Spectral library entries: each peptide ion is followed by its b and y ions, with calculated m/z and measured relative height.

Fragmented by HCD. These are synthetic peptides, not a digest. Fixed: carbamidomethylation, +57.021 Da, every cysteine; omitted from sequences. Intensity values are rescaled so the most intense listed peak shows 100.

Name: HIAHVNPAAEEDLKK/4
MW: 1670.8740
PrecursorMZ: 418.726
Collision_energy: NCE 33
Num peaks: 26
147.113 24 y1
194.650 10 y3(2+)
230.127 10 b4(2+)
251.150 17 b2
252.163 4 y4(2+)
275.208 15 y2
279.661 7 b5(2+)
316.684 2 y5(2+)
322.187 10 b3
334.182 2 y9(3+)
336.682 100 b6(2+)
372.196 6 y10(3+)
385.209 44 b7(2+)
388.292 10 y3
420.727 39 b8(2+)
456.246 17 b9(2+)
459.246 24 b4
500.769 10 y9(2+)
503.319 11 y4
520.767 5 b10(2+)
632.361 10 y5
672.358 19 b6
761.404 6 y6
832.441 11 y7
903.478 4 y8
911.485 3 b9

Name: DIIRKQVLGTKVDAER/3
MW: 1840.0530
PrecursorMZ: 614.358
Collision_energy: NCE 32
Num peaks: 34
175.119 53 y1
229.118 21 b2
342.202 2 b3
359.198 22 y6(2+)
375.199 52 y3
377.732 10 b6(2+)
409.722 12 y7(2+)
427.266 14 b7(2+)
438.233 22 y8(2+)
483.808 10 b8(2+)
490.226 47 y4
494.775 22 y9(2+)
498.303 12 b4
512.319 6 b9(2+)
544.309 4 y10(2+)
562.843 5 b10(2+)
589.294 100 y5
626.398 18 b5
626.890 43 b11(2+)
672.386 4 y12(2+)
676.425 12 b12(2+)
717.389 35 y6
733.938 21 b13(2+)
750.436 6 y13(2+)
754.457 14 b6
806.978 25 y14(2+)
818.437 19 y7
833.978 8 b15(2+)
853.525 16 b7
875.458 84 y8
966.609 14 b8
988.542 21 y9
1023.631 11 b9
1124.679 5 b10

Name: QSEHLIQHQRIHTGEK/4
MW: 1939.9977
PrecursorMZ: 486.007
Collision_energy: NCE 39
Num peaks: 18
147.113 100 y1
216.098 8 b2
276.155 17 y2
333.177 49 y3
420.738 12 y7(2+)
434.225 56 y4
484.767 22 y8(2+)
532.962 13 y13(3+)
553.297 72 y9(2+)
571.283 20 y5
595.283 10 b5
617.326 29 y10(2+)
673.868 33 y11(2+)
684.367 20 y6
708.367 15 b6
730.410 17 y12(2+)
968.527 26 y8
1105.586 11 y9

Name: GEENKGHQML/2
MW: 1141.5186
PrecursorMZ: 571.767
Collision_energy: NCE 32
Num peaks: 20
132.102 12 y1
187.071 39 b2
263.142 20 y2
316.114 6 b3
376.670 14 b7(2+)
391.201 4 y3
414.213 3 y7(2+)
430.157 3 b4
440.699 100 b8(2+)
478.735 7 y8(2+)
506.219 17 b9(2+)
528.260 4 y4
558.252 3 b5
585.281 12 y5
615.273 5 b6
713.376 11 y6
752.332 52 b7
827.419 15 y7
880.391 15 b8
956.462 16 y8